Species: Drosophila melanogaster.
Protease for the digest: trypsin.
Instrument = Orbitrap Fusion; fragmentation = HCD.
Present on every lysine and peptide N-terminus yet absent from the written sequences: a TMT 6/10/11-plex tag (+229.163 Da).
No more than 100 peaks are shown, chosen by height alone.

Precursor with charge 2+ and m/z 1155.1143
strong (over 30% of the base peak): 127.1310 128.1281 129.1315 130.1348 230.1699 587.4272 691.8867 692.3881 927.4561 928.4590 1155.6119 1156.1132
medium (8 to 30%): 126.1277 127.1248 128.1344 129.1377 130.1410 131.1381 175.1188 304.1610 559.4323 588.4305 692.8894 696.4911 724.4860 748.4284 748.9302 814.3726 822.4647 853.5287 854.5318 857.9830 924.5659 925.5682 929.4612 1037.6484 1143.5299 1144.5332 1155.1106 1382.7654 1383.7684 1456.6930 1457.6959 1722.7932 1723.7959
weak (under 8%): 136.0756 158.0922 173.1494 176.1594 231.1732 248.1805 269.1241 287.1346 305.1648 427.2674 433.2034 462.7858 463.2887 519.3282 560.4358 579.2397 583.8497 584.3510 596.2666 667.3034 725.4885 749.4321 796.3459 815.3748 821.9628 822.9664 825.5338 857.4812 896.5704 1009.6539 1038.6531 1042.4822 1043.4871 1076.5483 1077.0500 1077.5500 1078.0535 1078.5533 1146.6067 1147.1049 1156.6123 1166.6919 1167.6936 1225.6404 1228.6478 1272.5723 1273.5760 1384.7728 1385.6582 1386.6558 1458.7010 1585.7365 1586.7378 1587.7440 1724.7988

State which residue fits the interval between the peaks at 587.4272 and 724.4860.
Between the peaks lies a gap of 137.0588, matching histidine (H), for which the residue mass is 137.0589.

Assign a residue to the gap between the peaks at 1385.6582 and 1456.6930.
A difference of 71.0348 is observed; it matches alanine (A), residue mass 71.0371.

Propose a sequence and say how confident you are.
KHEAIETDIFAYEER [high]

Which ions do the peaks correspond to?
126.1277 reporter; 127.1248 reporter; 127.1310 reporter; 128.1281 reporter; 128.1344 reporter; 129.1315 reporter; 129.1377 reporter; 130.1348 reporter; 130.1410 reporter; 131.1381 reporter; 136.0756 Y immonium; 158.0922 y1-NH3; 175.1188 y1; 230.1699 tag ion; 231.1732 tag ion iso1; 287.1346 y2-NH3; 304.1610 y2; 305.1648 y2 iso1; 433.2034 y3; 559.4323 a1; 560.4358 a1 iso1; 579.2397 y4-NH3; 587.4272 b1; 588.4305 b1 iso1; 596.2666 y4; 667.3034 y5; 691.8867 b8(2+); 692.3881 b8(2+) iso1; 692.8894 b8(2+) iso2; 696.4911 a2; 724.4860 b2; 725.4885 b2 iso1; 748.4284 b9(2+); 748.9302 b9(2+) iso1; 749.4321 b9(2+) iso2; 814.3726 y6; 815.3748 y6 iso1; 821.9628 b10(2+); 822.4647 b10(2+) iso1; 822.9664 b10(2+) iso2; 825.5338 a3; 853.5287 b3; 854.5318 b3 iso1; 857.4812 b11(2+); 857.9830 b11(2+) iso1; 896.5704 a4; 924.5659 b4; 925.5682 b4 iso1; 927.4561 y7; 928.4590 y7 iso1; 929.4612 y7 iso2; 1009.6539 a5; 1037.6484 b5; 1038.6531 b5 iso1; 1042.4822 y8; 1043.4871 y8 iso1; 1143.5299 y9; 1144.5332 y9 iso1; 1146.6067 parent-NH3(2+); 1147.1049 parent-NH3(2+) iso1; 1155.1106 parent(2+); 1166.6919 b6; 1167.6936 b6 iso1; 1272.5723 y10; 1273.5760 y10 iso1; 1382.7654 b8; 1383.7684 b8 iso1; 1384.7728 b8 iso2; 1385.6582 y11; 1386.6558 y11 iso1; 1456.6930 y12; 1457.6959 y12 iso1; 1458.7010 y12 iso2; 1585.7365 y13; 1586.7378 y13 iso1; 1587.7440 y13 iso2; 1722.7932 y14; 1723.7959 y14 iso1; 1724.7988 y14 iso2

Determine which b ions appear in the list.
b1, b2, b3, b4, b5, b6, b8, b9, b10 and b11.

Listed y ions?
y1, y2, y3, y4, y5, y6, y7, y8, y9, y10, y11, y12, y13 and y14.

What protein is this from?
Spectrin beta chain (beta-Spec, Q00963), residues 459 to 473.